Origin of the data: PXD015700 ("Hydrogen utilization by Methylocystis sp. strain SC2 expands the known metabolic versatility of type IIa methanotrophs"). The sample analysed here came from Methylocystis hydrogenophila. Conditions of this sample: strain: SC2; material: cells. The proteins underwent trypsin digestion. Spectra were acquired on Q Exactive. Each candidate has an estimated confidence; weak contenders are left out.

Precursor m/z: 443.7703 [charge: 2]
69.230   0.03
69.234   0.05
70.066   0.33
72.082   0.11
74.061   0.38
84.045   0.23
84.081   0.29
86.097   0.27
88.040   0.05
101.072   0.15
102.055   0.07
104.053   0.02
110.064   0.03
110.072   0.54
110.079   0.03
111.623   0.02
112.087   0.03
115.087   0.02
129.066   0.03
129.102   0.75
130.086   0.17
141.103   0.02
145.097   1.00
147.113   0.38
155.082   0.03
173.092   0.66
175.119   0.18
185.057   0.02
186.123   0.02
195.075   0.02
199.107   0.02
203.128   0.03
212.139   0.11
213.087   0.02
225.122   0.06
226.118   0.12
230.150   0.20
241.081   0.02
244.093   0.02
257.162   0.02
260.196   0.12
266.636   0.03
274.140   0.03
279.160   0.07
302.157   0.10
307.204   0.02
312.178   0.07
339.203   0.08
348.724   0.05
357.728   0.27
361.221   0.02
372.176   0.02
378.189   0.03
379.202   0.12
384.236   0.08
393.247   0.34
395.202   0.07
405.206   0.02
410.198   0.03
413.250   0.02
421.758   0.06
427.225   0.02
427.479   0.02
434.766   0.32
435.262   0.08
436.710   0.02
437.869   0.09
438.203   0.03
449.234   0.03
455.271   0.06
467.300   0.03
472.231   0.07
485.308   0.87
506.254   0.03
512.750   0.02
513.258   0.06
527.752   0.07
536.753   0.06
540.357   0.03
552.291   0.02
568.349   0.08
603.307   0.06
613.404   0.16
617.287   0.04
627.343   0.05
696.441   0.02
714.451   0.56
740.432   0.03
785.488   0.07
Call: TATKPQIK (confidence 99%)
Monoisotopic mass: 885.5284 Da
Error: -2.6 ppm
Share of listed intensity explained: 73%
Cleavages seen: 6 of 7
Observed mass: 885.526 Da
Order taken from the database: P5-Q6
Peaks accounted for:
145.097 → a2
485.308 → y4
129.102 → y1-H2O
173.092 → b2
714.451 → y6
74.061 → a1
147.113 → y1
393.247 → y7^2+
70.066 → immonium P
434.766 → p-H2O^2+
84.081 → immonium K-NH3
357.728 → y6^2+
86.097 → immonium L/I
84.045 → immonium Q-NH3
230.150 → internal TK
130.086 → y1-NH3
613.404 → y5
101.072 → immonium Q
226.118 → internal PQ
260.196 → y2
212.139 → internal TK-H2O
339.203 → internal PQI
435.262 → p-NH3^2+
785.488 → y7
627.343 → b6
348.724 → y6-H2O^2+
467.300 → y4-H2O
740.432 → b7
274.140 → b3
155.082 → b2-H2O
696.441 → y6-H2O
307.204 → y5^2+